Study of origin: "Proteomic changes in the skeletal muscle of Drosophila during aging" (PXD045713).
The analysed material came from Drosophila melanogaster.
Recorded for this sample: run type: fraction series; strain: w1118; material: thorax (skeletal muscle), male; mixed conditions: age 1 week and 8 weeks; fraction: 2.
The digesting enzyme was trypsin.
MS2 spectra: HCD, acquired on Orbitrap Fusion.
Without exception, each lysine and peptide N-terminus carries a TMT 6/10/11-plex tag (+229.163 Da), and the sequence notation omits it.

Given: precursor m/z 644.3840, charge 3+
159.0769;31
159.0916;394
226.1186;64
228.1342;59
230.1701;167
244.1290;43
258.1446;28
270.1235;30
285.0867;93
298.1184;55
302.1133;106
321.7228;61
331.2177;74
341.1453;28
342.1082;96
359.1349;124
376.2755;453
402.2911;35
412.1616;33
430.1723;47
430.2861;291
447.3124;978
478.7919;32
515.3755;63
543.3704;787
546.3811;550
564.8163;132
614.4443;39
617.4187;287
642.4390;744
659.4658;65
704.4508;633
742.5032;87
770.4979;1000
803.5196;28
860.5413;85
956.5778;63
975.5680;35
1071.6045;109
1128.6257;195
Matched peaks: 376.28 y1 +K, 447.31 y2 +A, 546.38 y3 +V, 617.42 y4 +A, 704.45 y5 +S, 803.52 y6 +V, 860.54 y7 +G, 975.57 y8 +D, 331.22 b1 +T, 430.29 b2 +V, 543.37 b3 +I, 642.44 b4 +V, 770.50 b5 +Q, 956.58 b6 +W, 1071.60 b7 +D, 1128.63 b8 +G, 402.29 a2, 515.38 a3, 614.44 a4, 742.50 a5, 159.08 internal-SA, 226.12 internal-GVS-H2O, 228.13 internal-VQ, 244.13 internal-GVS, 258.14 internal-VSA, 302.11 internal-WD, 359.13 internal-WDG, 430.17 internal-QWD, 159.09 immonium W, 230.17 intact tag
Proposed peptide: TVIVQWDGVSAVAK (confidence 0.99)
Intensity explained: 92%; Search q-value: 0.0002; Source protein: Regucalcin (smp-30, H8F4T3); Position in protein: 83-96; Residues whose order the peaks leave open: none